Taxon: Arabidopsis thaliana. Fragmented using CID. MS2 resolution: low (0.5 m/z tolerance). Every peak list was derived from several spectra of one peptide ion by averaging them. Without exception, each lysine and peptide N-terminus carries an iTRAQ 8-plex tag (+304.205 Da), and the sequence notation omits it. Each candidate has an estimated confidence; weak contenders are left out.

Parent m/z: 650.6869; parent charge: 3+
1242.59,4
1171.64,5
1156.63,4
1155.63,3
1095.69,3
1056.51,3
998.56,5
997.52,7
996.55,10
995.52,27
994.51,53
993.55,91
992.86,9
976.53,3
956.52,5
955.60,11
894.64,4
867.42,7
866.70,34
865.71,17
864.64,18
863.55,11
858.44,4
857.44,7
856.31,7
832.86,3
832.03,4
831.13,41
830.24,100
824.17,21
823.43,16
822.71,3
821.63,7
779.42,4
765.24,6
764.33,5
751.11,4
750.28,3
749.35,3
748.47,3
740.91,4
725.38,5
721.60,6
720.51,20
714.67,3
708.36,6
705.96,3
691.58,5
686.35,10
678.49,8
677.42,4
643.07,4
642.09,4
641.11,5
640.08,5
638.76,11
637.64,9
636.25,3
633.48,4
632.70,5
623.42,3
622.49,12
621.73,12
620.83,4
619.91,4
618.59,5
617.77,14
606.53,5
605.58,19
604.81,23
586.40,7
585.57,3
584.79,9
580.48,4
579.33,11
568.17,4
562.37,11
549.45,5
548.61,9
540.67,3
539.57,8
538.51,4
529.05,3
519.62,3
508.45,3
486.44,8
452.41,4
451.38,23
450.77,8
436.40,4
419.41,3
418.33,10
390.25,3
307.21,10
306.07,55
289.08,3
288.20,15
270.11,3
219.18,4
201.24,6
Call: IGYSMVTDAEQK (prob. 90%)
Modified residues: only the fixed ones | Chemical formula: C71[13C]14H140N20[15N]2O27S | Calculated monoisotopic mass: 1949.0389 Da | Intensity explained: 12% | Cleavages seen: 8 of 11 | Protein: Cysteine synthase, mitochondrial (OASC, Q43725) | Residues: 157-168 | Species: Arabidopsis thaliana
Peak assignments:
* 451.38 = y1
* 579.33 = y2
* 779.42 = y4
* 894.64 = y5
* 418.33 = b1
* 725.38 = b4
* 955.60 = b6
* 1056.51 = b7
* 1171.64 = b8
* 1242.59 = b9
* 621.73 = b9^2
* 686.35 = b10^2
* 562.37 = y2-NH3
* 419.41 = b1 M+1
* 452.41 = y1 M+1
* 580.48 = y2 M+1
* 956.52 = b6 M+1